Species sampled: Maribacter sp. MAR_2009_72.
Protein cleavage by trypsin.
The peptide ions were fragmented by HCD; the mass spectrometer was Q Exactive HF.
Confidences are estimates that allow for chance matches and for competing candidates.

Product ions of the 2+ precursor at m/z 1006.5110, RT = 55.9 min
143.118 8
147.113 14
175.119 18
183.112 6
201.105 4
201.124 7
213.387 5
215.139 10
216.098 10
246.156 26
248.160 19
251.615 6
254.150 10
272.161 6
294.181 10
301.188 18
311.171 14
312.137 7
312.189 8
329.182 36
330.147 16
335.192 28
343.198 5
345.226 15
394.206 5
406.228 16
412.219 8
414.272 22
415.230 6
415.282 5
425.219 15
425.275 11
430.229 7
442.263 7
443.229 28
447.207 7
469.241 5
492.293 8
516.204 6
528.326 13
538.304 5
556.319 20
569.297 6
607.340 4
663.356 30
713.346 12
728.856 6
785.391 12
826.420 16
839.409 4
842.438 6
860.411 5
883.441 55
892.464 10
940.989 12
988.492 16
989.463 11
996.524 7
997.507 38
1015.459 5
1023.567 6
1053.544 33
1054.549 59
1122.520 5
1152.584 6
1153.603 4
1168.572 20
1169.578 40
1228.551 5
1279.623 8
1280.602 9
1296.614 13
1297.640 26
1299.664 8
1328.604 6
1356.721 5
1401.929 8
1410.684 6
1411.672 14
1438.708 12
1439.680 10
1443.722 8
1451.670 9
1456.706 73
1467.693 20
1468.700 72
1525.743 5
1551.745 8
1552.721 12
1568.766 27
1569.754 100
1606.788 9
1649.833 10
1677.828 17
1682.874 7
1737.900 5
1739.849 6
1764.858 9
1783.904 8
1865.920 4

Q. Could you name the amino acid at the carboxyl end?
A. It is lysine (K).

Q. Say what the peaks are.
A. 147.113 y1, 248.160 y2, 335.192 y3, 406.228 y4, 569.297 y5, 713.346 y7, 860.411 y8, 989.463 y9, 1456.706 y13, 728.856 y13^2, 785.391 y14^2, 1682.874 y15, 1783.904 y16, 892.464 y16^2, 940.989 y17^2, 330.147 b3, 443.229 b4, 556.319 b5, 1023.567 b9, 1299.664 b11, 1443.722 b13, 1606.788 b14, 1677.828 b15, 839.409 b15^2, 1764.858 b16, 1865.920 b17, 1438.708 y13-H2O, 1439.680 y13-NH3, 312.137 b3-H2O, 425.219 b4-H2O, 538.304 b5-H2O, 201.105 a2, 1649.833 a15, 997.507 parent-H2O^2, 294.181 int. PTI-H2O, 312.189 int. PTI, 425.275 int. PTII

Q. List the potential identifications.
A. MPTIIPVRDEFGSYASTK
Estimated probability: 0.99
Probable co-eluting peptide: LSAGITGNQDGLGYGNFVAR (2+), giving 175.119 y1, 201.124 b2, 246.156 y2, 272.161 b3, 329.182 b4, 345.226 y3, 442.263 b5, 492.293 y4, 663.356 y6, 826.420 y7, 842.438 b9, 883.441 y8, 996.524 y9, 1053.544 y10, 1168.572 y11, 1467.693 y14